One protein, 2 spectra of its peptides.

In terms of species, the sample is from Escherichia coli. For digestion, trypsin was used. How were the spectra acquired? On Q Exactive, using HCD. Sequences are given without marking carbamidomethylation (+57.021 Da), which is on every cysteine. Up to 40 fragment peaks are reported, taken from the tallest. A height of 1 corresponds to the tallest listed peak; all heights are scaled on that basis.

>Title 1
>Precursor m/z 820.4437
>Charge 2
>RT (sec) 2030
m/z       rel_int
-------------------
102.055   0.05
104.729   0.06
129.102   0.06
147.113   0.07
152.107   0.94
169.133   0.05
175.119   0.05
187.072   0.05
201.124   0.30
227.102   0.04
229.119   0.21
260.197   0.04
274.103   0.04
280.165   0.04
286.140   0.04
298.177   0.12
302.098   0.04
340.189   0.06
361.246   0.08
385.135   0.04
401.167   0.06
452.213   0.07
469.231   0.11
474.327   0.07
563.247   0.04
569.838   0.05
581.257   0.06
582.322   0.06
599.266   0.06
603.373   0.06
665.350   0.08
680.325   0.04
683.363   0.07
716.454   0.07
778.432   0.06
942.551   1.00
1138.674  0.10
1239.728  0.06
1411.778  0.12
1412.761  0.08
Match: VEGDTK(cr)PELELTLK
Reliability: 0.99
Matched peaks:
| m/z | ion |
|---|---|
| 102.055 | immonium E |
| 129.102 | y1-H2O |
| 147.113 | y1 |
| 187.072 | internal EG |
| 201.124 | a2 |
| 227.102 | internal PE |
| 229.119 | b2 |
| 260.197 | y2 |
| 274.103 | internal GDT |
| 280.165 | internal TK(cr)-H2O |
| 286.140 | b3 |
| 298.177 | internal TK(cr) |
| 302.098 | internal EGD |
| 340.189 | internal PEL |
| 361.246 | y3 |
| 401.167 | b4 |
| 469.231 | internal PELE |
| 474.327 | y4 |
| 569.838 | y9++ |
| 603.373 | y5 |
| 680.325 | b6-H2O |
| 683.363 | internal PELELT |
| 716.454 | y6 |
| 942.551 | y8 |
| 1138.674 | y9 |
| 1239.728 | y10 |
| 1411.778 | y12 |

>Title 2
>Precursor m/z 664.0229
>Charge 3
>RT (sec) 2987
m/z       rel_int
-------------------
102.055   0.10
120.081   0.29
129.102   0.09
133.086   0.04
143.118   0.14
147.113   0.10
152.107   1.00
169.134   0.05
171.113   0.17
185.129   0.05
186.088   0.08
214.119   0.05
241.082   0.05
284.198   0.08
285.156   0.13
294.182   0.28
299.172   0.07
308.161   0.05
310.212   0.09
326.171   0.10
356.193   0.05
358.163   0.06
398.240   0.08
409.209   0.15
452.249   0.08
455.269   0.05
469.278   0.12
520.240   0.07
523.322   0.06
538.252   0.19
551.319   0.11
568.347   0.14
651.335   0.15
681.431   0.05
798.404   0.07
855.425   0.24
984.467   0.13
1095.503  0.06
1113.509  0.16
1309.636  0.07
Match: VAIANVLK(cr)EEGFIEDFK
Reliability: 0.99
Matched peaks:
| m/z | ion |
|---|---|
| 102.055 | immonium E |
| 120.081 | immonium F |
| 129.102 | y1-H2O |
| 143.118 | a2 |
| 147.113 | y1 |
| 171.113 | b2 |
| 185.129 | internal AI |
| 186.088 | internal AN |
| 214.119 | internal NV |
| 284.198 | b3 |
| 285.156 | internal ANV |
| 294.182 | y2 |
| 299.172 | internal IAN |
| 310.212 | internal LK(cr) |
| 326.171 | y5++ |
| 358.163 | internal IED |
| 398.240 | internal IANV |
| 409.209 | y3 |
| 452.249 | b5-NH3 |
| 469.278 | b5 |
| 520.240 | y4-H2O |
| 523.322 | internal NVLK(cr) |
| 538.252 | y4 |
| 551.319 | b6-NH3 |
| 568.347 | b6 |
| 651.335 | y5 |
| 681.431 | b7 |
| 798.404 | y6 |
| 855.425 | y7 |
| 984.467 | y8 |
| 1095.503 | y9-H2O |
| 1113.509 | y9 |
| 1309.636 | y10 |

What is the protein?
Small ribosomal subunit protein uS8 (rpsH, P0A7W9).

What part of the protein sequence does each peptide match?
VAIANVLKEEGFIEDFK (34-50), VEGDTKPELELTLK (51-64).

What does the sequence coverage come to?
Covered: 31 of 130 residues = 24%.